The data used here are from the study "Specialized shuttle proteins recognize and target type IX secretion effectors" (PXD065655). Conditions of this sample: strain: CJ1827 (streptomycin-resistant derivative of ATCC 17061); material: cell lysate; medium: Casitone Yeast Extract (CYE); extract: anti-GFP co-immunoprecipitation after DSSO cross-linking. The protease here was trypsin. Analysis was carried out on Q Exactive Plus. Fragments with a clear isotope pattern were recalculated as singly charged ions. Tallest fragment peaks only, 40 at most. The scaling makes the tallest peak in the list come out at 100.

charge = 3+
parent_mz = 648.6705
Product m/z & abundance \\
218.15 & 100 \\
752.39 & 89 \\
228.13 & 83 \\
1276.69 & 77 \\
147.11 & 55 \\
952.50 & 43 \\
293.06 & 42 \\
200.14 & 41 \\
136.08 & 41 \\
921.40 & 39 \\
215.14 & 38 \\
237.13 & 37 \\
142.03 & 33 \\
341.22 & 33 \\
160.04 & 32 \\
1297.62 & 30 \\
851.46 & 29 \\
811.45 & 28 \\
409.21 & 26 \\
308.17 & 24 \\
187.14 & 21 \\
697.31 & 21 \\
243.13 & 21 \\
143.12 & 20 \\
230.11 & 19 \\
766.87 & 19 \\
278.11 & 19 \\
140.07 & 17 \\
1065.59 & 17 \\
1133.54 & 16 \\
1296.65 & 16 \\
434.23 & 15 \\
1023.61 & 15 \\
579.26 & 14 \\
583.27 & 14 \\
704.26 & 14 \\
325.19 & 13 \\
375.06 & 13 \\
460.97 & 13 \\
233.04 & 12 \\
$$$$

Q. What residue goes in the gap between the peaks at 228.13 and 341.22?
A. They sit 113.09 apart, and that matches leucine or isoleucine (L/I) (residue mass 113.08).

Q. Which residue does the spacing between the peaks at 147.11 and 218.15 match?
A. That is a gap of 71.04, so it matches alanine (A) (residue mass 71.04).

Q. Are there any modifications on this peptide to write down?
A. No, nothing to report.

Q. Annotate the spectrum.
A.
imm. Y: 136.08
y1: 147.11
a2: 200.14
y2: 218.15
b2: 228.13
internal-HV: 237.13
internal-NY: 278.11
internal-AHV: 308.17
b3: 341.22
y5: 583.27
y6: 697.31
y13++: 766.87
b7: 811.45
y8: 921.40
b9: 1023.61
y10: 1133.54
y11: 1296.65

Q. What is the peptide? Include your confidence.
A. LNLAHVYLVSHNYSDAK [0.99]

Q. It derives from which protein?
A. Tetratricopeptide TPR_2 repeat protein (Fjoh_2787, A5FG56), residues 338 to 354.

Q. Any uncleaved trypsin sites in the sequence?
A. There are none.

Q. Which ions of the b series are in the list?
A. b2, b3, b7 and b9.

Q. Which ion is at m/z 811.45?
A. The ion at m/z 811.45 is b7, corresponding to the first 7 residues (LNLAHVY), charge 1+.